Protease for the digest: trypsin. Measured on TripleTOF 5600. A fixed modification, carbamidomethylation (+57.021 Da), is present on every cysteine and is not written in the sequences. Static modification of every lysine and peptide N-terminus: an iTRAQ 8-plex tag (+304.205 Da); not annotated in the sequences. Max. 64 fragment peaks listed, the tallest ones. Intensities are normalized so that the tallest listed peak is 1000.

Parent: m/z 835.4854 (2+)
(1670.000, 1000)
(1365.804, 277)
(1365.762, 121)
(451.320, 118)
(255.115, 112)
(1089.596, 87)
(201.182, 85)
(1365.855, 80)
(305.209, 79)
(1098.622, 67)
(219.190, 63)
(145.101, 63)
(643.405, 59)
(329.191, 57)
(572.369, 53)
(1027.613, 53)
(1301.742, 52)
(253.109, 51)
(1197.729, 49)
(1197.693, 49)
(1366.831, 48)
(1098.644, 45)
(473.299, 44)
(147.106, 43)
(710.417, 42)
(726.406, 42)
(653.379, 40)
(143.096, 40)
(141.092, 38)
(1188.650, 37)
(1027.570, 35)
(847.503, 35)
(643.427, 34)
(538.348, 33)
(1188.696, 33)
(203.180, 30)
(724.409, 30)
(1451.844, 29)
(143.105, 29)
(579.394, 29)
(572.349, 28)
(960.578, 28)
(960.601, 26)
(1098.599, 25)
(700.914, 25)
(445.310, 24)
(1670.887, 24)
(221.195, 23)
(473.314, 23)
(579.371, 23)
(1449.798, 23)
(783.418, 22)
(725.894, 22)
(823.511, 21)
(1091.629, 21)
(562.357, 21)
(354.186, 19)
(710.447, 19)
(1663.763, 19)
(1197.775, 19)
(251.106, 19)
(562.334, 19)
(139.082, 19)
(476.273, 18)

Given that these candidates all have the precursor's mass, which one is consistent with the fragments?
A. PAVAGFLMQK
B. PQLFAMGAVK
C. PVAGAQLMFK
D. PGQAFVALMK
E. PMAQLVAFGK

Option A. Count of matched b and y ions: 12 for A, 2 for B, 3 for C, 1 for D and 1 for E.

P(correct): 0.99
Matched peaks: tag ion 305.209, a2 445.310, y1 451.320, b2 473.299, y2-NH3 562.357, b3 572.369, y2 579.371, b4 643.405, y3 710.417, y4 823.511, b6 847.503, b7 960.578, b8 1091.629, y7 1098.622, y8 1197.693